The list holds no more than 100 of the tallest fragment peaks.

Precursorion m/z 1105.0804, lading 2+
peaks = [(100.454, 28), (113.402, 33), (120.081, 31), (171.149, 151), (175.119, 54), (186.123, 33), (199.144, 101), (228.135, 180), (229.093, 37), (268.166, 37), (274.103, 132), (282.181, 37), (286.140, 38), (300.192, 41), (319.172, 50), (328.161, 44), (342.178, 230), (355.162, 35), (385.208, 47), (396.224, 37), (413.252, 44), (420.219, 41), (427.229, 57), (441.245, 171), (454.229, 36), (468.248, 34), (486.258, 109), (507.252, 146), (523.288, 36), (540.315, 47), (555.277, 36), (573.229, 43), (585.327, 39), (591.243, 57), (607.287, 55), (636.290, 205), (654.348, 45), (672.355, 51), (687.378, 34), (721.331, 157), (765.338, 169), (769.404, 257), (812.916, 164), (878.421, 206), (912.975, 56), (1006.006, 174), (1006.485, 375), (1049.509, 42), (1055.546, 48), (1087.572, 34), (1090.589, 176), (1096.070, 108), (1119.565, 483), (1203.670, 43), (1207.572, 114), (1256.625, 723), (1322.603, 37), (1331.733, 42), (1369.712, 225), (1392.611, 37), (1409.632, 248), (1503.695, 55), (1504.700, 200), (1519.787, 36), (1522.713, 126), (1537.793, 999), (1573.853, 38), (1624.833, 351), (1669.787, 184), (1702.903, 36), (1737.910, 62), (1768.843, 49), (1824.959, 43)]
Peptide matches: {"VVGESLSPALHLQLEESTGSR": "99%"}
Mods: none; Elemental formula: C94H157N27O34; Error: +3.4 ppm; Explained intensity: 68%; Protein: Serine palmitoyltransferase 1 (Sptlc1, O35704); Residues: 385-405; Neutral mass: 2208.146 Da; Residues whose order the peaks leave open: G3-E4, G19-S20
Annotated peaks: 1537.793 -> y14+; 1256.625 -> y11+; 1119.565 -> y10+; 1006.485 -> y9+; 1624.833 -> y15+; 769.404 -> b8+; 1369.712 -> y12+; 878.421 -> y8+; 636.290 -> y6+; 1090.589 -> b11+; 1006.006 -> y19++; 765.338 -> y7+; 812.916 -> y15++; 171.149 -> a2+; 507.252 -> y5+; 274.103 -> internal-GES; 1096.070 -> p-H2O++; 199.144 -> b2+; 1737.910 -> y16+; 912.975 -> y17++; 175.119 -> y1+; 672.355 -> b7+; 319.172 -> y3+; 1055.546 -> y20++; 385.208 -> b4+; 654.348 -> b7-H2O+; 1203.670 -> b12+; 1824.959 -> y17+; 1331.733 -> b13+; 420.219 -> y4+; 585.327 -> b6+; 286.140 -> internal-VGE; 1573.853 -> b15+; 282.181 -> internal-PAL; 1702.903 -> b16+; 454.229 -> b5-H2O+; 1519.787 -> y14-H2O+

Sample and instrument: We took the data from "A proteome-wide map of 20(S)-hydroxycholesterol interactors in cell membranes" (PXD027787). The sample comes from Mus musculus. Proteins were subjected to digestion with trypsin. Fragmented using HCD.